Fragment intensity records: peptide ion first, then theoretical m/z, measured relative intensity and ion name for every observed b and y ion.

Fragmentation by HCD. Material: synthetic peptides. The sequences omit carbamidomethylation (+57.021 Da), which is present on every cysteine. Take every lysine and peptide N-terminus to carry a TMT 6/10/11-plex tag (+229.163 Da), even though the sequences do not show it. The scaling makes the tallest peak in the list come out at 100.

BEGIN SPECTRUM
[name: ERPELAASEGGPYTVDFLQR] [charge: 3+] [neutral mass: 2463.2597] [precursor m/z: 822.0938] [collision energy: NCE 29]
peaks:
175.119(37) <y(1)>;
258.161(8) <b(2)^2+>;
303.178(10) <y(2)>;
359.213(7) <b(1)>;
371.208(19) <b(4)^2+>;
416.262(7) <y(3)>;
427.750(7) <b(5)^2+>;
463.269(10) <b(6)^2+>;
498.787(28) <b(7)^2+>;
515.314(9) <b(2)>;
542.303(30) <b(8)^2+>;
563.330(100) <y(4)>;
569.798(22) <y(9)^2+>;
598.309(7) <y(10)^2+>;
606.825(63) <b(9)^2+>;
635.335(49) <b(10)^2+>;
663.846(76) <b(11)^2+>;
678.357(52) <y(5)>;
712.373(26) <b(12)^2+>;
741.409(7) <b(4)>;
777.425(54) <y(6)>;
793.904(36) <b(13)^2+>;
844.428(18) <b(14)^2+>;
854.493(7) <b(5)>;
878.473(81) <y(7)>;
893.962(7) <b(15)^2+>;
925.530(15) <b(6)>;
951.476(82) <b(16)^2+>;
996.568(15) <b(7)>;
1025.010(11) <b(17)^2+>;
1041.536(40) <y(8)>;
1081.552(6) <b(18)^2+>;
1083.600(13) <b(8)>;
1138.589(47) <y(9)>;
1145.581(7) <b(19)^2+>;
1195.611(23) <y(10)>;
1212.642(22) <b(9)>;
1252.632(55) <y(11)>;
1269.664(22) <b(10)>;
1326.685(49) <b(11)>;
1381.675(10) <y(12)>;
1468.707(14) <y(13)>
END SPECTRUM

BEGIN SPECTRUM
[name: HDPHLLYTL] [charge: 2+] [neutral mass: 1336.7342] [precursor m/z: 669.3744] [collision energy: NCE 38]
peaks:
233.150(5) <y(2)>;
358.688(65) <b(4)^2+>;
367.229(6) <b(1)>;
415.230(26) <b(5)^2+>;
471.772(7) <b(6)^2+>;
482.256(100) <b(2)>;
579.309(7) <b(3)>;
716.368(11) <b(4)>;
829.452(3) <b(5)>;
942.536(1) <b(6)>
END SPECTRUM

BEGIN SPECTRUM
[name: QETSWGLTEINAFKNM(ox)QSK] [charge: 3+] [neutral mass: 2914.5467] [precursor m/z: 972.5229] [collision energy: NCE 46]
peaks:
120.081(15) <imm F>;
358.229(100) <b(1)>;
376.276(35) <y(1)>;
463.308(21) <y(2)>;
487.271(91) <b(2)>;
588.319(48) <b(3)>;
591.366(11) <y(3)>;
675.351(51) <b(4)>;
861.430(17) <b(5)>;
918.452(42) <b(6)>;
1031.536(11) <b(7)>;
1089.583(4) <b(15)^2+>;
1132.584(6) <b(8)>;
1261.626(4) <b(9)>
END SPECTRUM

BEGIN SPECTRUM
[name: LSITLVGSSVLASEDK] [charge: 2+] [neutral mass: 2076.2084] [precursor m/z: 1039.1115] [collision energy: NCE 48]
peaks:
343.254(67) <b(1)>;
376.276(48) <y(1)>;
430.286(100) <b(2)>;
491.303(8) <y(2)>;
543.370(39) <b(3)>;
620.345(5) <y(3)>;
644.418(58) <b(4)>;
707.377(10) <y(4)>;
757.502(25) <b(5)>;
778.414(7) <y(5)>;
856.570(9) <b(6)>;
891.498(4) <y(6)>;
913.592(4) <b(7)>;
1000.624(3) <b(8)>
END SPECTRUM

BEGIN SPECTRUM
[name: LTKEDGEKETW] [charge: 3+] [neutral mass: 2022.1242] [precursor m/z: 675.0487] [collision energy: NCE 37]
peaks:
205.097(5) <y(1)>;
306.145(3) <y(2)>;
343.254(21) <b(1)>;
401.284(5) <b(3)^2+>;
444.302(8) <b(2)>;
465.805(8) <b(4)^2+>;
523.318(100) <b(5)^2+>;
551.829(3) <b(6)^2+>;
616.350(13) <b(7)^2+>;
790.422(5) <y(9)^2+>;
792.445(16) <y(4)>;
840.946(24) <y(10)^2+>;
978.509(45) <y(6)>;
1045.629(8) <b(5)>;
1093.536(8) <y(7)>;
1222.579(5) <y(8)>;
1231.693(5) <b(7)>
END SPECTRUM

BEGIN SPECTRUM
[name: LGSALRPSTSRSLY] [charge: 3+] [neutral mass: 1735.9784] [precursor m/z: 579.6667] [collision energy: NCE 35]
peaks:
182.081(35) <y(1)>;
295.165(9) <y(2)>;
343.254(16) <b(1)>;
382.197(1) <y(3)>;
400.276(33) <b(2)>;
414.269(97) <b(6)^2+>;
455.735(19) <y(8)^2+>;
462.795(1) <b(7)^2+>;
487.308(31) <b(3)>;
506.311(6) <b(8)^2+>;
533.786(4) <y(9)^2+>;
538.298(3) <y(4)>;
556.835(14) <b(9)^2+>;
558.345(100) <b(4)>;
590.328(3) <y(10)^2+>;
600.351(19) <b(10)^2+>;
625.330(7) <y(5)>;
625.846(4) <y(11)^2+>;
669.362(4) <y(12)^2+>;
671.429(27) <b(5)>;
678.401(3) <b(11)^2+>;
697.873(30) <y(13)^2+>;
721.917(1) <b(12)^2+>;
726.378(10) <y(6)>;
813.410(13) <y(7)>;
910.463(84) <y(8)>
END SPECTRUM

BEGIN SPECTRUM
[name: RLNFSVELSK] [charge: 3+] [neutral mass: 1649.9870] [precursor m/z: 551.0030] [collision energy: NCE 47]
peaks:
193.639(17) <b(1)^2+>;
307.203(20) <b(3)^2+>;
376.276(63) <y(1)>;
380.737(11) <b(4)^2+>;
386.271(16) <b(1)>;
402.755(2) <y(5)^2+>;
424.253(40) <b(5)^2+>;
463.308(100) <y(2)>;
473.787(11) <b(6)^2+>;
499.355(4) <b(2)>;
538.309(18) <b(7)^2+>;
576.392(37) <y(3)>;
613.398(12) <b(3)>;
705.434(19) <y(4)>;
760.467(6) <b(4)>;
804.503(5) <y(5)>;
847.499(13) <b(5)>;
891.535(4) <y(6)>;
946.567(5) <b(6)>;
1075.610(9) <b(7)>
END SPECTRUM

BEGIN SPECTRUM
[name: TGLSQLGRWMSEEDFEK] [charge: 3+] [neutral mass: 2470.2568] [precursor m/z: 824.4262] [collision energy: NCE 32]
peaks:
331.218(14) <b(1)>;
376.276(42) <y(1)>;
388.239(8) <b(2)>;
501.323(13) <b(3)>;
505.318(15) <y(2)>;
521.814(23) <b(8)^2+>;
588.355(6) <b(4)>;
614.854(7) <b(9)^2+>;
652.387(75) <y(3)>;
680.374(10) <b(10)^2+>;
716.414(15) <b(5)>;
723.890(5) <b(11)^2+>;
767.414(21) <y(4)>;
788.411(18) <b(12)^2+>;
821.890(8) <y(11)^2+>;
829.498(9) <b(6)>;
852.932(18) <b(13)^2+>;
878.432(8) <y(12)^2+>;
886.520(6) <b(7)>;
896.456(15) <y(5)>;
910.446(100) <b(14)^2+>;
983.980(6) <b(15)^2+>;
985.978(11) <y(14)^2+>;
1048.501(18) <b(16)^2+>;
1071.030(17) <y(16)^2+>;
1112.531(14) <y(7)>;
1429.651(4) <y(9)>
END SPECTRUM